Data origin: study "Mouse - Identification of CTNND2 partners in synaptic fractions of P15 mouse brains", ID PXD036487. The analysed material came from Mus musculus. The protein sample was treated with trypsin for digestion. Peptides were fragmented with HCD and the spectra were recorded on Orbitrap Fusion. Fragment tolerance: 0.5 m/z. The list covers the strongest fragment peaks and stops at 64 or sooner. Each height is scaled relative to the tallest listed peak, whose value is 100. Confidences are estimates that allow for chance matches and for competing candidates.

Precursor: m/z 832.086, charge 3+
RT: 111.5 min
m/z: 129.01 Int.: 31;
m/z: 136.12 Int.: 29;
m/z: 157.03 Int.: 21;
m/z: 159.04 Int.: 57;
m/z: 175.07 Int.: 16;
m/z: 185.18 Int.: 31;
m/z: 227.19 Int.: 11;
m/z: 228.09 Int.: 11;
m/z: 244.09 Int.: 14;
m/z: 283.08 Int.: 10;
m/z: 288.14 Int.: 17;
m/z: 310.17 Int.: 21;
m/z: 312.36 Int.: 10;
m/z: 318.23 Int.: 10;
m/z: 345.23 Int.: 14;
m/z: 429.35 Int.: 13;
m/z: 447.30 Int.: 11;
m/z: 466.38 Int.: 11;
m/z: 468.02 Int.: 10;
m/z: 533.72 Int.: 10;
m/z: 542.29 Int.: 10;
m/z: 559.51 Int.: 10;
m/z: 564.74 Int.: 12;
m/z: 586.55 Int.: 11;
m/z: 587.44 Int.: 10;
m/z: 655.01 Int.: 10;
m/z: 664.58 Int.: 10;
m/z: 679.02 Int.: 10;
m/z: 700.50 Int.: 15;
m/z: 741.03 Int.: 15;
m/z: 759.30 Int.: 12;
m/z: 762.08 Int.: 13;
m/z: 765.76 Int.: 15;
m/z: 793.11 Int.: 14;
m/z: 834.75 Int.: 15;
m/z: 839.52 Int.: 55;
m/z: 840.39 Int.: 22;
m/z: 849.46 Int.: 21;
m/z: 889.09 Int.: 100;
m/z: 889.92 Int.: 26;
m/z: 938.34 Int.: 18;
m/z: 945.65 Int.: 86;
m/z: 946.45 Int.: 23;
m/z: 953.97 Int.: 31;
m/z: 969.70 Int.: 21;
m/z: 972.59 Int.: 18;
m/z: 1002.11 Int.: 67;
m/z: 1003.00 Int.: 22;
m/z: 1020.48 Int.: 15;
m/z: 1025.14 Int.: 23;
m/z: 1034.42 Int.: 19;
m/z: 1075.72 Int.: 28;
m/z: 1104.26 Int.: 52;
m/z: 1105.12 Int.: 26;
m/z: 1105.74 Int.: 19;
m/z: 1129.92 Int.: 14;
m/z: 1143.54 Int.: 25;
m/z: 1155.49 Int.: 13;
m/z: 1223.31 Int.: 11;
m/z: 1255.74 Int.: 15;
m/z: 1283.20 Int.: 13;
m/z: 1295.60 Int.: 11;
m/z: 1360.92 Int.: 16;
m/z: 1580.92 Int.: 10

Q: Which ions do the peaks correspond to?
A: 310.17 [y2], 972.59 [y8], 564.74 [y9++], 765.76 [y13++], 839.52 [y14++], 889.09 [y15++], 945.65 [y16++], 1002.11 [y17++], 1075.72 [y18++], 1104.26 [y19++], 159.04 [b2], 288.14 [b3], 345.23 [b4], 762.08 [b14++], 129.01 [y1-H2O], 700.50 [b7-H2O], 136.12 [imm(Y)]

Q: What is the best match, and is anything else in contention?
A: TGEGFLLVFSVTDRGSFEEIYK (near certain, 99%)

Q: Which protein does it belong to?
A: Ras-related protein R-Ras2 (Rras2, P62071), residues 85 to 106.

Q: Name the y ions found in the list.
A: y2, y8, y9, y13, y14, y15, y16, y17, y18 and y19.